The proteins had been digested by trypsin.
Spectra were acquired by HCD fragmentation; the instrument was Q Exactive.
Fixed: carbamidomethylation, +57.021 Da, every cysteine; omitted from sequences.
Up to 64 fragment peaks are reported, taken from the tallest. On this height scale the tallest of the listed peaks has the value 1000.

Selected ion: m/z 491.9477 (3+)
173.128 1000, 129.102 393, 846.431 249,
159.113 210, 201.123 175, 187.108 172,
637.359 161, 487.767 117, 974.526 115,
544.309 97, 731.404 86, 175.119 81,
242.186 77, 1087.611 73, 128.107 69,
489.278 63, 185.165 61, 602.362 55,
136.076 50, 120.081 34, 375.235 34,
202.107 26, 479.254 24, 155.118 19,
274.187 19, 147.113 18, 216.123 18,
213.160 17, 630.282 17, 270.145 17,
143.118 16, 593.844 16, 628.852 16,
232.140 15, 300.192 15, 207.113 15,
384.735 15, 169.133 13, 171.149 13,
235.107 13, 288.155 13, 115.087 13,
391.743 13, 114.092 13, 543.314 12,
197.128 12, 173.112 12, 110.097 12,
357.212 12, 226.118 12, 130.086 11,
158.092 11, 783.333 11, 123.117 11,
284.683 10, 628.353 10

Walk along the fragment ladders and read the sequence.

Taking the precursor at m/z 491.9477 with its charge of 3+, we get a neutral mass of 1472.821 Da.

Reading the y ions from the C-terminus, with water plus a proton (19.018) as the start:
y1 175.119: +156.101 = R
y2 274.187: +99.068 = V
y3 375.235: +101.048 = T
y4 489.278: +114.043 = N
y5 602.362: +113.084 = L/I
y6 731.404: +129.042 = E
y7 846.431: +115.027 = D
y8 974.526: +128.095 = K
y9 1087.611: +113.085 = L/I
MH+ - last y ion: 386.22 = a gap, left open

Starting from a proton (1.007), the b series reads from the N-terminus:
b2 201.123: +200.116 = tentatively L/I + S, or T + V, order unknown
b3 288.155: +87.032 = S

The complement of y 1087.611 lies 99.07 from b 288.155: V

These steps get as far as (200.116 Da)SVLKDELNTVR, leaving the gaps open. L = Leu or Ile.

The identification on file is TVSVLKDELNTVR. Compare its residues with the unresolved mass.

The gap of 200.116 is TV, calculated 200.116.
Peptide mass: 1472.820 Da (calculated).

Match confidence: 0.99
Labelled peaks: 175.119 (y1), 274.187 (y2), 375.235 (y3), 489.278 (y4), 602.362 (y5), 731.404 (y6), 846.431 (y7), 974.526 (y8), 487.767 (y8++), 1087.611 (y9), 544.309 (y9++), 593.844 (y10++), 637.359 (y11++), 201.123 (b2), 288.155 (b3), 158.092 (y1-NH3), 479.254 (y8-NH3++), 628.353 (y11-H2O++), 628.852 (y11-NH3++), 270.145 (b3-H2O), 173.128 (a2), 159.113 (internal-VS-CO), 185.165 (internal-VL-CO), 187.108 (internal-VS), 213.160 (internal-VL), 242.186 (internal-LK), 300.192 (internal-SVL), 357.212 (internal-LKD)